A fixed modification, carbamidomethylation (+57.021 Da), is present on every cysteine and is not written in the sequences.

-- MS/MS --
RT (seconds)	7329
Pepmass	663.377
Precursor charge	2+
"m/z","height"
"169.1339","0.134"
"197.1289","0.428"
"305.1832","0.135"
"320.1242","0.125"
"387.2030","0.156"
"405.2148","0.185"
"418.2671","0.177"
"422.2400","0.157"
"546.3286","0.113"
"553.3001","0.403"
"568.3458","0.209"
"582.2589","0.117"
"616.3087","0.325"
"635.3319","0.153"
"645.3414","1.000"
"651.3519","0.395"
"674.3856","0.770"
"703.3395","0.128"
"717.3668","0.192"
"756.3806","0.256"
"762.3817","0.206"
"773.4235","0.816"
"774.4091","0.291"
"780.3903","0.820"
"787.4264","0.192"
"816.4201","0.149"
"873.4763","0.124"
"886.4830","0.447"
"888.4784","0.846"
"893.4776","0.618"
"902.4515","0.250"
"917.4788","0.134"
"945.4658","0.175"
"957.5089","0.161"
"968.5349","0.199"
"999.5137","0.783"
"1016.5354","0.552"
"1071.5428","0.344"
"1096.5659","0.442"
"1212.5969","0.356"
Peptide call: (+26)-LGIQDVGAQLTGK (very likely, 85%)
Matched intensity: 32%; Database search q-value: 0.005; Source protein: Phosphoglycerate kinase (BN1205_009660, B9QI15); Location: 6-18; Observed mass: 1324.739 Da; Residues the ladder does not order: L1-G2, G7-A8, T11-K13
Assignments:
305.1832 y3
418.2671 y4
546.3286 y5
674.3856 y7
888.4784 y9
1016.5354 y10
197.1289 b2
553.3001 b5
999.5137 y10-NH3
169.1339 a2

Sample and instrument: Organisms in this study: Homo sapiens and Toxoplasma gondii RH. Infected human fibroblasts were lysed in cell lysis buffer. Proteins were stacked on a NuPAGE gel and digested in-gel with trypsin. NanoLC-MS/MS used a 200 cm µPAC column, a 360-min gradient and a Q Exactive HF. Conditions of this sample: strain: RH AP2XII-1 mAID / AP2XI-2 mAID; material: infected human foreskin fibroblast cells; genotype: AP2XII-1 and AP2XI-2 conditional double knockdown (auxin-inducible degron); treatment: indole-3-acetic acid (AP2 depletion); time: 48 h; medium: DMEM with 10% fetal bovine serum. The peptides come from proteins digested with trypsin. Mass spectrometer: Q Exactive HF.